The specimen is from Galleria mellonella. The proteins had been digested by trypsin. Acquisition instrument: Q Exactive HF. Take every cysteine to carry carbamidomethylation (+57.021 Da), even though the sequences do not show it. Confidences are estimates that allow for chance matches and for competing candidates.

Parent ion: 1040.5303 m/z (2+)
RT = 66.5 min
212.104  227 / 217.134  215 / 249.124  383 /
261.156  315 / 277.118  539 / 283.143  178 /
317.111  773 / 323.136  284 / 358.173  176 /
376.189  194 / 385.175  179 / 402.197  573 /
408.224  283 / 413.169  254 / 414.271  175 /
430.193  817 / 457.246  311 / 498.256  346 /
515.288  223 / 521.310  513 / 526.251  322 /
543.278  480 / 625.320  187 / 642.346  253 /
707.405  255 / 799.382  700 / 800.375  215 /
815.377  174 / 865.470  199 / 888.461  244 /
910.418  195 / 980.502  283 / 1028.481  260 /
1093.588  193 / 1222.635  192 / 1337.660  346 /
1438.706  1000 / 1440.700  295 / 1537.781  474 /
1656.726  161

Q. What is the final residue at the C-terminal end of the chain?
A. K (lysine).

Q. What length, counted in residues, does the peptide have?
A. It contains 19 residues.

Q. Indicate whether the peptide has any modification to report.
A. Modifications to report: none.

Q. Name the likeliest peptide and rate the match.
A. SDNLLVTDEIDSASVLFNK [confident]

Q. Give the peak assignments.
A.
261.16 → y2 +NK
408.22 → y3 +F
521.31 → y4 +L
707.41 → y6 +SV
865.47 → y8 +SA
980.50 → y9 +D
1093.59 → y10 +I
1222.64 → y11 +E
1337.66 → y12 +D
1438.71 → y13 +T
1537.78 → y14 +V
317.11 → b3 +SDN
430.19 → b4 +L
543.28 → b5 +L
642.35 → b6 +V
413.17 → b4-NH3
526.25 → b5-NH3
625.32 → b6-NH3
402.20 → a4

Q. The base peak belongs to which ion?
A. m/z 1438.706 is assigned as y13, that is, the last 13 residues (TDEIDSASVLFNK), charge 1+.

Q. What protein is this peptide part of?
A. Acidic juvenile hormone-suppressible protein 1 (LOC113516266, A0ABM3N002), residues 572 to 590 (not unique: other genes encoding it, 1).